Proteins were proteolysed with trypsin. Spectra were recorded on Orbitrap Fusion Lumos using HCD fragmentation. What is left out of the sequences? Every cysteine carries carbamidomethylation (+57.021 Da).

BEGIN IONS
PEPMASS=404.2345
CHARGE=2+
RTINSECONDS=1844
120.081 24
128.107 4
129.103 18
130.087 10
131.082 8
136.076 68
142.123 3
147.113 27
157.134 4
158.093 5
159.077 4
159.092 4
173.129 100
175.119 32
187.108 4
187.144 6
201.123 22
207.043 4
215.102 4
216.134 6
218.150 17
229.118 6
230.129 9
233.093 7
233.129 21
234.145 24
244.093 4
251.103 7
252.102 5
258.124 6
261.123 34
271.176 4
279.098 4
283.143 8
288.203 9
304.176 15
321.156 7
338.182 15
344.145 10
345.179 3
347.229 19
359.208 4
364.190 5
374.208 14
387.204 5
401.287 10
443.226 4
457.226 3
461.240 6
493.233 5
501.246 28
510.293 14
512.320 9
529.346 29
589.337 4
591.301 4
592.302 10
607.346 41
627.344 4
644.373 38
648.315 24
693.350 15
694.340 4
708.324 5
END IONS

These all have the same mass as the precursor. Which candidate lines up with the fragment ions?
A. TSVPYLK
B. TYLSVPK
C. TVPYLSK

C, sequence TVPYLSK. For the b and y ions, the match counts are 1 for A, 1 for B and 8 for C.

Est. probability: 95%
Peak annotations: y1-H2O (129.103), y1-NH3 (130.087), imm. Y (136.076), y1 (147.113), a2 (173.129), b2 (201.123), y2-H2O (216.134), internal PY-CO (233.129), y2 (234.145), internal PY (261.123), y5++ (304.176), y3 (347.229), internal PYL (374.208), b4-H2O (443.226), b4 (461.240), y4 (510.293), y5-H2O (589.337), y5 (607.346)